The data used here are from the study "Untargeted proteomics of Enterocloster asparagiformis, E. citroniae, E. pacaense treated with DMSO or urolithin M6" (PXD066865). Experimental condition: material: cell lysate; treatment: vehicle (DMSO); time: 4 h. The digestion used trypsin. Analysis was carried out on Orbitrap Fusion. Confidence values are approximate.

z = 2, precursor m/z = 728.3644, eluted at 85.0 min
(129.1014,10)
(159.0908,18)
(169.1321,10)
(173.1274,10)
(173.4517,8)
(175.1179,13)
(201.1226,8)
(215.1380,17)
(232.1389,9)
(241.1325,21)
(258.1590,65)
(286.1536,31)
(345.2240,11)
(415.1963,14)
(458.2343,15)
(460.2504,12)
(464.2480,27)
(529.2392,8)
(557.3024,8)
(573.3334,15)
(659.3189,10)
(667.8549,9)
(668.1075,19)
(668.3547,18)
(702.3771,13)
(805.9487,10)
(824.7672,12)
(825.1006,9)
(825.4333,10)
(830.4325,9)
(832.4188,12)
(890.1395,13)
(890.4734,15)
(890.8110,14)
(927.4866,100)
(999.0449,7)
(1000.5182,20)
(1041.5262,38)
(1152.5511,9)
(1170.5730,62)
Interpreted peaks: y1 175.1179 | y3 345.2240 | y4 460.2504 | y5 573.3334 | y6 702.3771 | y7 830.4325 | y8 927.4866 | y8 2+ 464.2480 | y9 1041.5262 | y10 1170.5730 | b2 286.1536 | b3 415.1963 | b4 529.2392 | y10-H2O 1152.5511 | a2 258.1590 | immonium W 159.0908
Peptide matches:
- WVENPQEIDVAR [high, 99%]
PTMs: none
Chemical formula: C64H98N18O21
Calculated monoisotopic mass: 1454.7154 Da
Protein match: Peptide chain release factor 3 (prfC, C0D320)
Residues: 471-482
Species: [Clostridium] asparagiforme
Precursor neutral mass: 1454.714 Da
Order taken from the database: W1-V2, V10-A11